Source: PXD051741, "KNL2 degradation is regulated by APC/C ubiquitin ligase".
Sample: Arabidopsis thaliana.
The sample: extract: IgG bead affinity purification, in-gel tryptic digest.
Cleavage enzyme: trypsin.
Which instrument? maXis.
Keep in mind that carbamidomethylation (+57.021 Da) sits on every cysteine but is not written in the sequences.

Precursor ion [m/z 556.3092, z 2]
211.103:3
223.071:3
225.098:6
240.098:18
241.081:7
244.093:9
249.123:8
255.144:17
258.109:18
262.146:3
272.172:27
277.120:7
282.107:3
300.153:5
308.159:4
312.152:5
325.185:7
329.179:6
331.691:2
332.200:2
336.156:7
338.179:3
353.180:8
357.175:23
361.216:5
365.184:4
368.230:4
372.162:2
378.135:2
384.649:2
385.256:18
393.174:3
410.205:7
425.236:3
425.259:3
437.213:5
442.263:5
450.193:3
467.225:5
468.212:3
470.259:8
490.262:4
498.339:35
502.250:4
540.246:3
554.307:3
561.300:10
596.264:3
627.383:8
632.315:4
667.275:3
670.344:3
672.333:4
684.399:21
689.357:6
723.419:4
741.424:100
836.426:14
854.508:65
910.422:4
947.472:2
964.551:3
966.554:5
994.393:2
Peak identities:
y2 +PR 272.172
y3 +I 385.256
y4 +I 498.339
y5 +E 627.383
y6 +G 684.399
y7 +G 741.424
y8 +L 854.508
b2 +EQ 258.109
y2-17 255.144
y3-17 368.230
y7-18 723.419
y9-18 964.551
b2-18 240.098
b2-17 241.081
b3-18 353.180
b4-18 410.205
b5-18 467.225
b5-17 468.212
b6-18 596.264
int(GGE) 244.093
int(GEI) 300.153
int(LGGE) 357.175
Match: EQLGGEIIPR - 99%
Modifications: none | Elemental formula: C48H82N14O16 | Calculated monoisotopic mass: 1110.6033 Da | Precursor error: +0.5 ppm | Matched intensity: 69% | Bond coverage: 7 of 9 | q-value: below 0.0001 | Measured neutral mass: 1110.604 Da | Order not fixed by the main ion series: E1-Q2, P9-R10